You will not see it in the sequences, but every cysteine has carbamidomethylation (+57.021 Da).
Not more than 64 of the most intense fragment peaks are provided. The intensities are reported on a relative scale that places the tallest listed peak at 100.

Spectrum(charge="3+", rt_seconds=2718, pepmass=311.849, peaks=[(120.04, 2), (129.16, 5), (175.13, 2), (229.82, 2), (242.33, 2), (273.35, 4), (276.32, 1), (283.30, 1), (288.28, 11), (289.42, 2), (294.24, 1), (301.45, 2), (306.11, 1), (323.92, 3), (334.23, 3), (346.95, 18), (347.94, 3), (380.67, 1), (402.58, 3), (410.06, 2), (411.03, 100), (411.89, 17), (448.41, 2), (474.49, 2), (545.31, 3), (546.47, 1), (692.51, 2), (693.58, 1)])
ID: LKFPCLR - 99%
Calculated mass: 932.5266 Da
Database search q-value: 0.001
Protein: A-kinase anchor protein 5 (Akap5, D3YVF0)
Location: 119-125
Species: Mus musculus
Fragment ions: 175.13 is y1, 273.35 is y4++, 288.28 is y2, 323.92 is b5++, 346.95 is y5++, 411.03 is y6++, 545.31 is y4, 546.47 is y4 isotope

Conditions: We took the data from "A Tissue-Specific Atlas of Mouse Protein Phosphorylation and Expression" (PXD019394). The sample analysed here came from Mus musculus. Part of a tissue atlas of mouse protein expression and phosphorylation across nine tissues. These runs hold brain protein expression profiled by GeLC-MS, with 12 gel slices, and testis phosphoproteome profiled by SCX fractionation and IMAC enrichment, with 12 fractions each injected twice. Recorded for this sample: run type: fraction series; material: brain; extract: whole proteome, in-gel tryptic digest; fraction: 4. Proteolysis: trypsin. Note that the data were acquired on LTQ Orbitrap with CID fragmentation. Fragments were measured at unit resolution, so match them within 0.5 m/z.